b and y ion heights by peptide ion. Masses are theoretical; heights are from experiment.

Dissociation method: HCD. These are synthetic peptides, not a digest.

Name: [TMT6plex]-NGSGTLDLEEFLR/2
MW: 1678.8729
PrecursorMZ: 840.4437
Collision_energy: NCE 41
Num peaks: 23
175.119 94 y1
288.203 11 y2
344.213 38 b1
401.235 18 b2
435.271 39 y3
488.267 17 b3
545.288 16 b4
564.314 34 y4
646.336 37 b5
693.357 7 y5
759.420 16 b6
806.441 87 y6
874.447 100 b7
921.468 8 y7
987.531 15 b8
1034.552 5 y8
1116.573 16 b9
1135.599 2 y9
1192.621 5 y10
1245.616 10 b10
1279.653 3 y11
1336.674 7 y12
1392.684 1 b11

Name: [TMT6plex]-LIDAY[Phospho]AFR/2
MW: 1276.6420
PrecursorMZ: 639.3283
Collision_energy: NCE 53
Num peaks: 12
175.119 84 y1
322.187 13 y2
343.254 55 b1
393.224 8 y3
456.338 17 b2
571.365 100 b3
636.254 3 y4
642.402 30 b4
707.291 14 y5
822.318 2 y6
885.432 3 b5
935.402 1 y7

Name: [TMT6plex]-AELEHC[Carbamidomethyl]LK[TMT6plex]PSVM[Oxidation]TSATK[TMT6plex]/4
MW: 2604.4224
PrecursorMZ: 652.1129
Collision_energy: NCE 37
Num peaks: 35
239.165 2 y2^2
301.207 5 b1
376.276 40 y1
405.221 49 b5^2
430.250 23 b2
477.323 69 y2
480.608 81 b8^3
485.237 44 b6^2
512.958 3 b9^3
541.779 12 b7^2
541.969 19 b10^3
543.334 25 b3
548.361 58 y3
574.992 14 b11^3
583.818 4 y9^2
624.004 14 b12^3
635.393 58 y4
645.358 6 y13^3
657.686 2 b13^3
672.377 100 b4
720.408 85 b8^2
736.440 43 y5
762.447 8 y10^2
768.934 2 b9^2
809.435 19 b5
812.450 13 b10^2
818.989 7 y11^2
861.984 9 b11^2
883.476 6 y6
899.004 8 y12^2
935.502 4 b12^2
969.466 4 b6
982.544 1 y7
1082.550 4 b7
1166.629 6 y9

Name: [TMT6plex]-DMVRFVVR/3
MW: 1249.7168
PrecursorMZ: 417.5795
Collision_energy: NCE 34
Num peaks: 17
175.119 74 y1
187.132 1 y3^2
260.666 4 y4^2
274.187 20 y2
338.716 6 y5^2
345.197 63 b1
366.207 44 b4^2
373.256 28 y3
388.250 25 y6^2
439.741 27 b5^2
453.771 100 y7^2
476.238 54 b2
489.276 51 b6^2
520.324 52 y4
538.810 27 b7^2
575.306 14 b3
977.544 1 b6

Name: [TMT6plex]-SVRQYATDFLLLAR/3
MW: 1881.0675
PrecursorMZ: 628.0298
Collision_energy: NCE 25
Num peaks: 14
175.119 35 y1
246.156 4 y2
286.690 21 b3^2
317.202 2 b1
350.719 7 b4^2
359.240 7 y3
416.271 3 b2
432.250 5 b5^2
467.769 6 b6^2
472.324 11 y4
518.293 5 b7^2
572.372 3 b3
575.806 100 b8^2
585.408 9 y5

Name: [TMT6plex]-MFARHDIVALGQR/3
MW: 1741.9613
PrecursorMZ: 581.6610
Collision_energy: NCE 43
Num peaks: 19
175.119 100 y1
303.178 5 y2
360.199 17 y3
361.211 29 b1
368.212 19 b4^2
436.742 7 b5^2
473.283 13 y4
494.255 100 b6^2
508.279 29 b2
544.320 37 y5
550.797 28 b7^2
579.316 27 b3
600.331 39 b8^2
635.850 30 b9^2
643.389 35 y6
692.392 9 b10^2
720.903 7 b11^2
871.500 31 y8
1008.559 18 y9

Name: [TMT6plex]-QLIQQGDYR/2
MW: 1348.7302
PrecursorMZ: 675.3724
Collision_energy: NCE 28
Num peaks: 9
175.119 5 y1
338.182 100 y2
358.229 9 b1
471.313 5 b2
584.397 6 b3
712.456 2 b4
879.432 1 y7
992.516 2 y8
1012.562 15 b7

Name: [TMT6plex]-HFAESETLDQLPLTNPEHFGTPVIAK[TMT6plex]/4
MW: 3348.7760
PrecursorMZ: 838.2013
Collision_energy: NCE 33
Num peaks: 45
257.652 1 b2^2
280.702 1 y3^2
293.171 2 b3^2
357.692 8 b4^2
367.229 8 b1
376.276 21 y1
378.763 11 y5^2
401.208 7 b5^2
447.313 34 y2
465.730 20 b6^2
514.298 9 b2
516.253 41 b7^2
560.397 31 y3
572.795 6 b8^2
585.335 10 b3
599.861 6 y9^2
630.309 49 b9^2
659.465 5 y4
694.338 29 b10^2
712.909 18 y11^2
714.377 20 b4
750.880 15 b11^2
756.518 33 y5
769.930 6 y12^2
799.407 1 b12^2
801.409 6 b5
820.454 10 y13^2
857.566 5 y6
876.996 4 y14^2
914.587 19 y7
925.522 100 y15^2
930.452 17 b6
982.064 8 y16^2
1031.500 11 b7
1046.094 1 y17^2
1061.656 12 y8
1076.542 4 b17^2
1103.607 3 y18^2
1144.584 5 b8
1198.715 6 y9
1259.611 14 b9
1297.640 2 b21^2
1387.669 10 b10
1424.810 4 y11
1500.753 5 b11